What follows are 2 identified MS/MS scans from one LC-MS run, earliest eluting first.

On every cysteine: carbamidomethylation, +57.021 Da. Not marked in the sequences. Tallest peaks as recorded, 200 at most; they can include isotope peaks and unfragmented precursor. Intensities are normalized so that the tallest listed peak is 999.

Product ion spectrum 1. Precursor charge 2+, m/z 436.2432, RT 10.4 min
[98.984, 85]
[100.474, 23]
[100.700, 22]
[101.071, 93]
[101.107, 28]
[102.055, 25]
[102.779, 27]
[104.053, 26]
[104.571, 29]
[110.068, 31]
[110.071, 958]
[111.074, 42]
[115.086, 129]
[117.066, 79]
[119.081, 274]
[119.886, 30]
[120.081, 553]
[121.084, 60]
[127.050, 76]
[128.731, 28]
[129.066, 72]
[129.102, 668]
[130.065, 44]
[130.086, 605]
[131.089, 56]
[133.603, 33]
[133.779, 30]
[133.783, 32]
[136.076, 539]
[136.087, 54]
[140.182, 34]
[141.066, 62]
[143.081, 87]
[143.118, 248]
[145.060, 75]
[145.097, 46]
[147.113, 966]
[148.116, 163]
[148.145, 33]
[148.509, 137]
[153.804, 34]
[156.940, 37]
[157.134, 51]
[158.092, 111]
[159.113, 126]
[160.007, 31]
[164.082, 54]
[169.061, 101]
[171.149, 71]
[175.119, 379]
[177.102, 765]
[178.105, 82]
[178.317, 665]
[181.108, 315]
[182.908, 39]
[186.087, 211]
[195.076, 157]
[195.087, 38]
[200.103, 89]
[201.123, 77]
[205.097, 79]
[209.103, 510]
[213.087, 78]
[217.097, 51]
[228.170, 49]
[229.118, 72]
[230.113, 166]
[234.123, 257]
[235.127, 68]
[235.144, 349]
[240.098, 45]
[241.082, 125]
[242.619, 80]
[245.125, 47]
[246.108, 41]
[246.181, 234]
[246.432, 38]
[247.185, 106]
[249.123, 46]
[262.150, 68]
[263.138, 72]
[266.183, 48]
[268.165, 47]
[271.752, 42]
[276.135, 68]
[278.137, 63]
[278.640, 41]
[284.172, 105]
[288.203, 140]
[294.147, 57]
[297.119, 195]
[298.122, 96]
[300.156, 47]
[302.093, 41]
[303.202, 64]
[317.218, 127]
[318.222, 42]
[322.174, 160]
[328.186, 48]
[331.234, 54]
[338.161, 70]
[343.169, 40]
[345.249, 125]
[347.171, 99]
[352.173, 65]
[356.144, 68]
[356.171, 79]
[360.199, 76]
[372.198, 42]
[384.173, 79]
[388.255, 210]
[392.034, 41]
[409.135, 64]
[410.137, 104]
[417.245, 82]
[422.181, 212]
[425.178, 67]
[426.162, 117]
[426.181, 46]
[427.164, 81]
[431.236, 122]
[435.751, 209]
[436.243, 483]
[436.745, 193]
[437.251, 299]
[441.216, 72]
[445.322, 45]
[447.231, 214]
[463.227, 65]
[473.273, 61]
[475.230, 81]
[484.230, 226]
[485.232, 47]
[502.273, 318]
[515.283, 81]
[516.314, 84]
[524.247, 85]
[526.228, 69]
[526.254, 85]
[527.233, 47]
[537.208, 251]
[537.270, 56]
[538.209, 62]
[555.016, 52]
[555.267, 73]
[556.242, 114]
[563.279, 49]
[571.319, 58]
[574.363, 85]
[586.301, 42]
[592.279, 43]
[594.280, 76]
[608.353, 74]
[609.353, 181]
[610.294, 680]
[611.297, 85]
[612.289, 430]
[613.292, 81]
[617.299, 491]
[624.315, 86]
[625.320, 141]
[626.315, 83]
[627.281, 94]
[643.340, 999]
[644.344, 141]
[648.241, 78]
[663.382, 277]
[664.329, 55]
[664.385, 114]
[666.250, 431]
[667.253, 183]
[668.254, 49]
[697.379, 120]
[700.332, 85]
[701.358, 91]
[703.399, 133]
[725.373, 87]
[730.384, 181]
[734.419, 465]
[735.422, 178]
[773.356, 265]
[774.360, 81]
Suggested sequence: HAFQAGIK (confidence 99%)
Peak assignments: 147.11 y1 | 317.22 y3 | 388.26 y4 | 516.31 y5 | 663.38 y6 | 734.42 y7 | 209.10 b2 | 356.17 b3 | 484.23 b4 | 242.62 b4^2 | 555.27 b5 | 278.14 b5^2 | 612.29 b6 | 725.37 b7 | 129.10 y1-H2O | 130.09 y1-NH3 | 338.16 b3-H2O | 594.28 b6-H2O | 181.11 a2 | 697.38 a7 | 436.24 parent^2 | 347.17 internal AFQ | 101.07 immonium Q | 101.11 immonium K | 110.07 immonium H | 120.08 immonium F | 111.07 immonium H isotope | 121.08 immonium F isotope | 131.09 y1-NH3 isotope | 148.12 y1 isotope | 278.64 b5^2 isotope | 318.22 y3 isotope | 436.75 parent^2 isotope | 485.23 b4 isotope | 613.29 b6 isotope | 664.39 y6 isotope | 735.42 y7 isotope
Likely co-fragmented peptide: SGTADFM(+15.99)K (2+, m/z 436.69): 145.06 b2 | 246.11 b3 | 294.15 y2 | 441.22 y3 | 556.24 y4 | 627.28 y5

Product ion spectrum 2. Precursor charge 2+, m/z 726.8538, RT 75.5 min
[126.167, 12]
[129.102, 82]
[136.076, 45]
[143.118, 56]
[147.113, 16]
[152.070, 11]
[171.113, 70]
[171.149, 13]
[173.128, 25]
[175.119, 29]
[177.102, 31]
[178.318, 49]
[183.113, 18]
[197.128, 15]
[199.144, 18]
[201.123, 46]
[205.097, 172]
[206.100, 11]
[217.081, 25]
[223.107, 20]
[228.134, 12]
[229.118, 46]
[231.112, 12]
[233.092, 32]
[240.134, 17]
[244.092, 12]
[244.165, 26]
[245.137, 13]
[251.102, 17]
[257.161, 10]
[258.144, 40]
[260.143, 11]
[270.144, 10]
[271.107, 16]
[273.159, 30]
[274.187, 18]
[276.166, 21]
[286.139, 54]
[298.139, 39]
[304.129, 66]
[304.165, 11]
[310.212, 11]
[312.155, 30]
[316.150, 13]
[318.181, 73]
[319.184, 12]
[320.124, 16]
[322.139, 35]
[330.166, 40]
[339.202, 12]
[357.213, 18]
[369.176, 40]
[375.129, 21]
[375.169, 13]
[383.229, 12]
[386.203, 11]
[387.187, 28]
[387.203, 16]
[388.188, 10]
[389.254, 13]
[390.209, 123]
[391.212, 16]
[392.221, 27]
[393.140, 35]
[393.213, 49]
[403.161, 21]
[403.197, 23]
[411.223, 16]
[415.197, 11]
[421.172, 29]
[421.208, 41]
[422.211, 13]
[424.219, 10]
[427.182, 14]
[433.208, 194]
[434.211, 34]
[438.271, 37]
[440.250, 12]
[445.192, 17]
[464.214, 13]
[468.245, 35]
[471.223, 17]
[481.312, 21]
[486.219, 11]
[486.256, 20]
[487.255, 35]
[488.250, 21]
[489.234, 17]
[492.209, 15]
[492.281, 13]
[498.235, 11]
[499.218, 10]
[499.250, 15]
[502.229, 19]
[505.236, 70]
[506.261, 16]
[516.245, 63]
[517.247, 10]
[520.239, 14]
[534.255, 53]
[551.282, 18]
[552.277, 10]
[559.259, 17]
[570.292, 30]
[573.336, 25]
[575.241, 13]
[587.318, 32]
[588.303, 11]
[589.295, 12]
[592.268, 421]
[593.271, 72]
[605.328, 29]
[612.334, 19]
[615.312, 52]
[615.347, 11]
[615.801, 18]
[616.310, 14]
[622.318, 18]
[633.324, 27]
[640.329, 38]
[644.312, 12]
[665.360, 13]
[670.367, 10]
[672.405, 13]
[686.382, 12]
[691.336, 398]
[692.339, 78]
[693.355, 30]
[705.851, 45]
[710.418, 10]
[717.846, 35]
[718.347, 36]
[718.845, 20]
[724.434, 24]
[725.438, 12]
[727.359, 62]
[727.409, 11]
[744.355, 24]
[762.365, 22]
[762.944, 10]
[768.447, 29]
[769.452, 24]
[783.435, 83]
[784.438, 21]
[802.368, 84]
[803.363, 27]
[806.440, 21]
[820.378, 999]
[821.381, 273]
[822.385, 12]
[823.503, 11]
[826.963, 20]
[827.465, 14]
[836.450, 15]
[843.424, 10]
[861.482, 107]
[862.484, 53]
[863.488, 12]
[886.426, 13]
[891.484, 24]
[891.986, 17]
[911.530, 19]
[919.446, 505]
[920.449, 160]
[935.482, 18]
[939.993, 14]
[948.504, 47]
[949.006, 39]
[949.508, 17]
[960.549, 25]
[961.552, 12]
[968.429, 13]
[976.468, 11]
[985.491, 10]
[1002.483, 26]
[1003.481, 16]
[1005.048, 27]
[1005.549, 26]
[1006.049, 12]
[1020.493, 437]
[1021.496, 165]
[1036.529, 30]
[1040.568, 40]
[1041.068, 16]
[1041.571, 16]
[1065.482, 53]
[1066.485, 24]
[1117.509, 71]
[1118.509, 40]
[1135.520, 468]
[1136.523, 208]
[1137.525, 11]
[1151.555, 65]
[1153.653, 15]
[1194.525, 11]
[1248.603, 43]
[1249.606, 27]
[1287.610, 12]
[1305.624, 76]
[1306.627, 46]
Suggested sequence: FGLDTVEVSDNTR (confidence 99%)
Peak assignments: 175.12 y1 | 276.17 y2 | 390.21 y3 | 505.24 y4 | 592.27 y5 | 691.34 y6 | 820.38 y7 | 919.45 y8 | 1020.49 y9 | 1135.52 y10 | 1248.60 y11 | 1305.62 y12 | 205.10 b2 | 318.18 b3 | 433.21 b4 | 534.26 b5 | 633.32 b6 | 762.37 b7 | 575.24 y5-NH3 | 802.37 y7-H2O | 1002.48 y9-H2O | 1117.51 y10-H2O | 559.26 y10-H2O^2 | 615.80 y11-H2O^2 | 1287.61 y12-H2O | 644.31 y12-H2O^2 | 415.20 b4-H2O | 516.25 b5-H2O | 615.31 b6-H2O | 744.36 b7-H2O | 843.42 b8-H2O | 177.10 a2 | 506.26 a5 | 605.33 a6 | 717.85 parent-H2O^2 | 173.13 internal TV-CO | 183.11 internal TV-H2O | 201.12 internal TV | 217.08 internal DT | 229.12 internal LD | 286.14 internal GLD | 298.14 internal DTV-H2O | 312.16 internal LDT-H2O | 316.15 internal DTV | 330.17 internal LDT | 387.19 internal GLDT | 445.19 internal DTVE | 206.10 b2 isotope | 319.18 b3 isotope | 388.19 internal GLDT isotope | 391.21 y3 isotope | 434.21 b4 isotope | 517.25 b5-H2O isotope | 593.27 y5 isotope | 616.31 b6-H2O isotope | 692.34 y6 isotope | 718.35 parent-H2O^2 isotope | 718.85 parent-H2O^2 2nd isotope | 821.38 y7 isotope | 822.39 y7 2nd isotope | 920.45 y8 isotope | 1003.48 y9-H2O isotope | 1021.50 y9 isotope | 1118.51 y10-H2O isotope | 1136.52 y10 isotope | 1137.53 y10 2nd isotope | 1249.61 y11 isotope | 1306.63 y12 isotope
Likely co-fragmented peptide: VALNEELEKIEKPAGISNPK (3+, m/z 727.07): 147.11 y1 | 171.11 b2 | 244.17 y2 | 615.35 y6 | 686.38 y7 | 783.44 y8 | 911.53 y9 | 1040.57 y10 | 1153.65 y11

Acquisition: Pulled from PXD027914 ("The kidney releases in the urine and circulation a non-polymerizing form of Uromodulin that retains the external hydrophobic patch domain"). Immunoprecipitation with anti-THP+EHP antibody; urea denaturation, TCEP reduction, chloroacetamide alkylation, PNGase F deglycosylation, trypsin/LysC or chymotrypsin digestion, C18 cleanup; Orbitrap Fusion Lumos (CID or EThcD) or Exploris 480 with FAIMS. Experimental condition: organism: Homo sapiens; method: Orbitrap Fusion Lumos, trypsin digest, EThcD. Protease used: trypsin. For these spectra the fragmentation method was HCD.